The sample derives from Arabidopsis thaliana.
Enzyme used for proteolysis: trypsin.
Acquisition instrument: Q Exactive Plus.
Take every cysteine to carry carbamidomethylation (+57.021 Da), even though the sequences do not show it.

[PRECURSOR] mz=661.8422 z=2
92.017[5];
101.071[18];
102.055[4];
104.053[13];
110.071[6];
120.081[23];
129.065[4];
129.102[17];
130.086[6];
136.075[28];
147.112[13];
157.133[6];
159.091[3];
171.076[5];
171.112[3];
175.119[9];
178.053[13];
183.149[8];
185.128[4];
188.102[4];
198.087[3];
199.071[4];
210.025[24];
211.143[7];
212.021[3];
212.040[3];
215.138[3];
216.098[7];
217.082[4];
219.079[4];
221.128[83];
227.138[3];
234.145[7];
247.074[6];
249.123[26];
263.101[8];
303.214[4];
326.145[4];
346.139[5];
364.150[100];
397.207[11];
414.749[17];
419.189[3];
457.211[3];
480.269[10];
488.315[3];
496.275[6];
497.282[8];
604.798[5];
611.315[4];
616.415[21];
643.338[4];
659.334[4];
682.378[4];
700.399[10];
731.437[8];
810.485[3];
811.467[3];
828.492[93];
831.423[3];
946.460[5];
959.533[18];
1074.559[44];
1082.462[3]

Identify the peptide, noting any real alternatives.
TFDMPDSLIRK
Chance of being right: 99%

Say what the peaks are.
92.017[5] [?];
101.071[18] [?];
102.055[4] [?];
104.053[13] [imm(M)];
110.071[6] [?];
120.081[23] [imm(F)];
129.065[4] [?];
129.102[17] [y(1)-18];
130.086[6] [y(1)-17];
136.075[28] [?];
147.112[13] [y(1)];
157.133[6] [?];
159.091[3] [?];
171.076[5] [?];
171.112[3] [?];
175.119[9] [?];
178.053[13] [?];
183.149[8] [?];
185.128[4] [?];
188.102[4] [?];
198.087[3] [?];
199.071[4] [?];
210.025[24] [?];
211.143[7] [?];
212.021[3] [?];
212.040[3] [?];
215.138[3] [?];
216.098[7] [?];
217.082[4] [?];
219.079[4] [internal-DM-28];
221.128[83] [a(2)];
227.138[3] [?];
234.145[7] [?];
247.074[6] [internal-DM];
249.123[26] [b(2)];
263.101[8] [internal-FD];
303.214[4] [y(2)];
326.145[4] [?];
346.139[5] [b(3)-18];
364.150[100] [b(3)];
397.207[11] [?];
414.749[17] [y(7)^2];
419.189[3] [?];
457.211[3] [?];
480.269[10] [y(8)^2];
488.315[3] [?];
496.275[6] [?];
497.282[8] [?];
604.798[5] [?];
611.315[4] [y(10)^2];
616.415[21] [y(5)];
643.338[4] [?];
659.334[4] [?];
682.378[4] [?];
700.399[10] [?];
731.437[8] [y(6)];
810.485[3] [y(7)-18];
811.467[3] [y(7)-17];
828.492[93] [y(7)];
831.423[3] [?];
946.460[5] [?];
959.533[18] [y(8)];
1074.559[44] [y(9)];
1082.462[3] [?]

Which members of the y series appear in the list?
y1, y2, y5, y6, y7, y8, y9 and y10.

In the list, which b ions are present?
b2 and b3.